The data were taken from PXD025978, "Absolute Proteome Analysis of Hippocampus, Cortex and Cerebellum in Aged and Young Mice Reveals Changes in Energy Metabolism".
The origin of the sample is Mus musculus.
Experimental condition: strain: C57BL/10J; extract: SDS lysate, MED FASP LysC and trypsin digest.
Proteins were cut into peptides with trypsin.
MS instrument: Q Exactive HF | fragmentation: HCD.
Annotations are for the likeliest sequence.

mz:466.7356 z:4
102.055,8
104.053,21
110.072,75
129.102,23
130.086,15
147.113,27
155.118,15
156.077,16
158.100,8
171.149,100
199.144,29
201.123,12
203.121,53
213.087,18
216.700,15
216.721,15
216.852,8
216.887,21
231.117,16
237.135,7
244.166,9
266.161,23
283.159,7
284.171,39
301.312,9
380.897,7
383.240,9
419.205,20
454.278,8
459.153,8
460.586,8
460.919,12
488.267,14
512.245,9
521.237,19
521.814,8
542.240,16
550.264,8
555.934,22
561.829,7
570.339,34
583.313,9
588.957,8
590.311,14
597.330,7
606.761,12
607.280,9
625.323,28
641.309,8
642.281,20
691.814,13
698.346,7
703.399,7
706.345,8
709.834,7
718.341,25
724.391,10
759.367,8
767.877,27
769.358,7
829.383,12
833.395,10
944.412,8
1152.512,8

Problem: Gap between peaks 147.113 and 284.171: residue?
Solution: The gap amounts to 137.058; the matching residue is histidine (H) at residue mass 137.059.

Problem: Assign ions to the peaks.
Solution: 147.11: y1 +K | 284.17: y2 +H | 383.24: y3 +V | 454.28: y4 +A | 698.35: y6 +DE | 829.38: y7 +M | 944.41: y8 +D | 521.24: y9^2+ +P | 718.34: y12^2+ +TRH | 767.88: y13^2+ +V | 833.40: y14^2+ +M | 555.93: y14^3+ | 588.96: y15^3+ +V | 199.14: b2 +VV | 641.31: b11^2+ | 129.10: y1-18 | 130.09: y1-17 | 266.16: y2-18 | 283.16: y5-18^2+ | 709.83: y12-17^2+ | 759.37: y13-17^2+ | 171.15: a2 | 201.12: int(VT) | 203.12: int(VM-28) | 213.09: int(PD) | 231.12: int(VM) | 237.14: int(VH) | 459.15: int(PDMD) | 488.27: int(MVTR) | 102.06: immonium E | 104.05: immonium M | 110.07: immonium H

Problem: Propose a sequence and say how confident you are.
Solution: VVMVTRHPDMDEAVHK
Confidence: 99%

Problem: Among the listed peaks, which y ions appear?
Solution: y1, y2, y3, y4, y6, y7, y8, y9, y12, y13, y14 and y15.

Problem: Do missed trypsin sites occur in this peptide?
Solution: 1; cleavage was missed after R6.

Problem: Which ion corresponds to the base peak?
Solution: m/z 171.149 is a2: the first 2 residues (VV), charge 1+, minus CO.

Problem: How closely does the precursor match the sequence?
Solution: A theoretical m/z of 466.7356 puts the error at +0.1 ppm.